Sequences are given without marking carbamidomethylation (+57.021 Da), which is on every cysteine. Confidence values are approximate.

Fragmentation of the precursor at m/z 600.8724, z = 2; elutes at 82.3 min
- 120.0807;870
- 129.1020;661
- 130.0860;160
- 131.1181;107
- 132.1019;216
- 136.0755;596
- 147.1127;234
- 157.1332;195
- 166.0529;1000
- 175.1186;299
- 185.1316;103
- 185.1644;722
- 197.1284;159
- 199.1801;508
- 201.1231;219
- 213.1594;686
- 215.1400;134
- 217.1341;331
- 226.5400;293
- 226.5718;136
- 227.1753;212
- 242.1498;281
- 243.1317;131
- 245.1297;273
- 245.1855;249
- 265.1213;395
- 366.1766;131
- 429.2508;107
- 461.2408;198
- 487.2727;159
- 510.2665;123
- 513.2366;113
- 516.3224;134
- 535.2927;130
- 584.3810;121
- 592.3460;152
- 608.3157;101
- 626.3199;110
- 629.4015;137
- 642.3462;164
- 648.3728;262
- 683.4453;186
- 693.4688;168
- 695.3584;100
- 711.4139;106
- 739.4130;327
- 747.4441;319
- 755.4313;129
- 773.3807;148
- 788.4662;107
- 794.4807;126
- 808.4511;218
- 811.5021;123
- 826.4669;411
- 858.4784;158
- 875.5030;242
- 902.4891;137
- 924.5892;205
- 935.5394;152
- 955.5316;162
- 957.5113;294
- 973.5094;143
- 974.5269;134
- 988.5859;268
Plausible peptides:
1. VLLQVLM(ox)QLK | firm, 99%
Mods: oxidation on M7; Molecular formula: C55H101N13O14S; Calculated mass: 1199.7312 Da; Precursor error: -0.8 ppm; Intensity explained: 29%; Bonds covered: 6 of 9; Organism: Fervidobacterium pennivorans
Assigned peaks:
- 120.0807;870 <n/a>
- 129.1020;661 <y1-H2O>
- 130.0860;160 <y1-NH3>
- 131.1181;107 <n/a>
- 132.1019;216 <n/a>
- 136.0755;596 <n/a>
- 147.1127;234 <y1>
- 157.1332;195 <n/a>
- 166.0529;1000 <n/a>
- 175.1186;299 <n/a>
- 185.1316;103 <n/a>
- 185.1644;722 <a2>
- 197.1284;159 <n/a>
- 199.1801;508 <n/a>
- 201.1231;219 <n/a>
- 213.1594;686 <b2>
- 215.1400;134 <n/a>
- 217.1341;331 <n/a>
- 226.5400;293 <n/a>
- 226.5718;136 <n/a>
- 227.1753;212 <n/a>
- 242.1498;281 <n/a>
- 243.1317;131 <n/a>
- 245.1297;273 <n/a>
- 245.1855;249 <n/a>
- 265.1213;395 <n/a>
- 366.1766;131 <n/a>
- 429.2508;107 <n/a>
- 461.2408;198 <n/a>
- 487.2727;159 <n/a>
- 510.2665;123 <n/a>
- 513.2366;113 <n/a>
- 516.3224;134 <n/a>
- 535.2927;130 <y4>
- 584.3810;121 <y5-CH4SO>
- 592.3460;152 <n/a>
- 608.3157;101 <n/a>
- 626.3199;110 <n/a>
- 629.4015;137 <n/a>
- 642.3462;164 <n/a>
- 648.3728;262 <y5>
- 683.4453;186 <y6-CH4SO>
- 693.4688;168 <n/a>
- 695.3584;100 <n/a>
- 711.4139;106 <n/a>
- 739.4130;327 <n/a>
- 747.4441;319 <y6>
- 755.4313;129 <n/a>
- 773.3807;148 <n/a>
- 788.4662;107 <n/a>
- 794.4807;126 <n/a>
- 808.4511;218 <n/a>
- 811.5021;123 <y7-CH4SO>
- 826.4669;411 <n/a>
- 858.4784;158 <y7-NH3>
- 875.5030;242 <y7>
- 902.4891;137 <n/a>
- 924.5892;205 <y8-CH4SO>
- 935.5394;152 <n/a>
- 955.5316;162 <n/a>
- 957.5113;294 <n/a>
- 973.5094;143 <n/a>
- 974.5269;134 <n/a>
- 988.5859;268 <y8>

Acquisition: This one is from Fervidobacterium pennivorans DSM 9078. Digestion protease: trypsin. For these measurements the instrument was Orbitrap Exploris 480.